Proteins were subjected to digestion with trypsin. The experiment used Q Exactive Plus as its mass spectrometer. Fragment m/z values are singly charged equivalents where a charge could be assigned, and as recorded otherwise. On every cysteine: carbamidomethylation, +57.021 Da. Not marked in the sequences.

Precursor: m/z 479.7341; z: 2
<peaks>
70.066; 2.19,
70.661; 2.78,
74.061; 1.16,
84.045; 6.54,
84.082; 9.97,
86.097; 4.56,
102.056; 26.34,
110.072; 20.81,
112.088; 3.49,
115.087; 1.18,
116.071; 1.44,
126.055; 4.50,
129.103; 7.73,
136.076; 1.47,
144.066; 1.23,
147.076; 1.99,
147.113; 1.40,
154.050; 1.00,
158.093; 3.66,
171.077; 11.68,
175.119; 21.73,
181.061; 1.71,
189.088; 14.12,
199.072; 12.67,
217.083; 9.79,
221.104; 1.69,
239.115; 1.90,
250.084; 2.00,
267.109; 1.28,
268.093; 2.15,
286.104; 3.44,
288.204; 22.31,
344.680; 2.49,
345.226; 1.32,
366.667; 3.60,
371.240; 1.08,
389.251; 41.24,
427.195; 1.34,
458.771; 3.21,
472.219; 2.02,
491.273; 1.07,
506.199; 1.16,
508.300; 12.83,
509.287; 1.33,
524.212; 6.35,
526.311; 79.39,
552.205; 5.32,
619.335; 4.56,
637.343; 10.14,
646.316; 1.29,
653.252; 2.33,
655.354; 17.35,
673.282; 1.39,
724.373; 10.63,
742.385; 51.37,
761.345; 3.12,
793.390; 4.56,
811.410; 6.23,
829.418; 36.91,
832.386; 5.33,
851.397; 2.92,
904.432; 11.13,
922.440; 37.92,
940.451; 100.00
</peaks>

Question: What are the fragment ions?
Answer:
y1 175.119
y2 288.204
y3 389.251
y4 526.311
y5 655.354
y6 742.385
y7 829.418
b2 217.083
y1-NH3 158.093
y3-H2O 371.240
y4-H2O 508.300
y4-NH3 509.287
y5-H2O 637.343
y6-H2O 724.373
y7-H2O 811.410
b2-H2O 199.072
b3-H2O 286.104
b5-H2O 552.205
b6-H2O 653.252
a1 102.056
a2 189.088
internal HT-H2O 221.104
internal HT 239.115
internal EH 267.109
imm T 74.061
imm E-H2O 84.045
imm L/I 86.097
imm H 110.072
imm R-NH3 112.088

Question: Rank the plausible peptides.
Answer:
1. ESSEHTLR	99%